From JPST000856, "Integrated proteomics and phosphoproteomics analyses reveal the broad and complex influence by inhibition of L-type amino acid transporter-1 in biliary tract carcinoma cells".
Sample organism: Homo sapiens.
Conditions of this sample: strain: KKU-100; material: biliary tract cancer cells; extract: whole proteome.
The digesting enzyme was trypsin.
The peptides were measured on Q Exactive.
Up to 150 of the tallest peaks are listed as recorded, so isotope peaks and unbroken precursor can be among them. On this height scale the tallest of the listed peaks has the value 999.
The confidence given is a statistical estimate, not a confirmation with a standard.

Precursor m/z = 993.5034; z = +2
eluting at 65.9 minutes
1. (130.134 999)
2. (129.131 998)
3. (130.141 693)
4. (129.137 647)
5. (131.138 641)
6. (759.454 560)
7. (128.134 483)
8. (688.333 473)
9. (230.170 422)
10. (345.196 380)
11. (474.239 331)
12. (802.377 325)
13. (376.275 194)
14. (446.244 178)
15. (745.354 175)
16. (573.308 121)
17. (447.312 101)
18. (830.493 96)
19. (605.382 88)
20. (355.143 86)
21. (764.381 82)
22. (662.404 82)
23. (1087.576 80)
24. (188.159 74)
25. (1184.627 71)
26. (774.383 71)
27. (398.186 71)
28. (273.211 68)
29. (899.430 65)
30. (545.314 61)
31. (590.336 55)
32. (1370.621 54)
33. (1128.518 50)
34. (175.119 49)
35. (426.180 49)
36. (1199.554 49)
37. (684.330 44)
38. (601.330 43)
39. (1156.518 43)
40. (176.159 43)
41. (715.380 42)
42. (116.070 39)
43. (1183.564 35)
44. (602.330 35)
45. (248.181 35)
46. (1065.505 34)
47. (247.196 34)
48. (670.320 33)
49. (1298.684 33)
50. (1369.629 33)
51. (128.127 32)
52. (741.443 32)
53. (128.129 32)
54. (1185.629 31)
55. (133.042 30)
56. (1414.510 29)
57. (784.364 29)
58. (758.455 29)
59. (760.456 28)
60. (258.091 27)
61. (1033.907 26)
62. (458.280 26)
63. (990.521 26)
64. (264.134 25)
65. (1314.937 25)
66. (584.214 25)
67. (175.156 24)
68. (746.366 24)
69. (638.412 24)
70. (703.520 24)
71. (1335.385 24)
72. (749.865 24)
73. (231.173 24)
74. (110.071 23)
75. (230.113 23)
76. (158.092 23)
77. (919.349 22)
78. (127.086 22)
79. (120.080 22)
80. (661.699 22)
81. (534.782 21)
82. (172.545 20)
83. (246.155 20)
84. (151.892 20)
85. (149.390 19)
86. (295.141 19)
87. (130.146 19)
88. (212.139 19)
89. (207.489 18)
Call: [TMT6plex]-DEVDGGPPC[Carbamidomethyl]APGGTAK[TMT6plex] (confidence 0.99)
PTMs: a TMT 6/10/11-plex tag on the N-terminus, carbamidomethylation on C9 and a TMT 6/10/11-plex tag on K16 | Formula: C78[13C]8H138N20[15N]2O29S | Cleavages seen: 14 of 15 | Protein match: Cell cycle control protein 50A (TMEM30A, Q9NV96) | Organism: Homo sapiens
Fragment ions: 376.275: y1, 447.312: y2, 605.382: y4, 662.404: y5, 759.454: y6, 830.493: y7, 990.521: y8, 1087.576: y9, 1184.627: y10, 345.196: b1, 474.239: b2, 573.308: b3, 688.333: b4, 745.354: b5, 802.377: b6, 899.430: b7, 1156.518: b9, 741.443: y6-H2O, 670.320: b4-H2O, 784.364: b6-H2O, 446.244: a2, 545.314: a3, 774.383: a6, 1128.518: a9, 230.113: int GTA, 258.091: int PC[Carbamidomethyl], 355.143: int PPC[Carbamidomethyl], 426.180: int PPC[Carbamidomethyl]A, 133.042: immonium C(cam), 230.170: intact tag, 128.127: tag reporter, 128.129: tag reporter, 128.134: tag reporter, 129.131: tag reporter, 129.137: tag reporter, 130.134: tag reporter, 130.141: tag reporter, 130.146: tag reporter, 131.138: tag reporter, 231.173: intact tag isotope, 760.456: y6 isotope, 1185.629: y10 isotope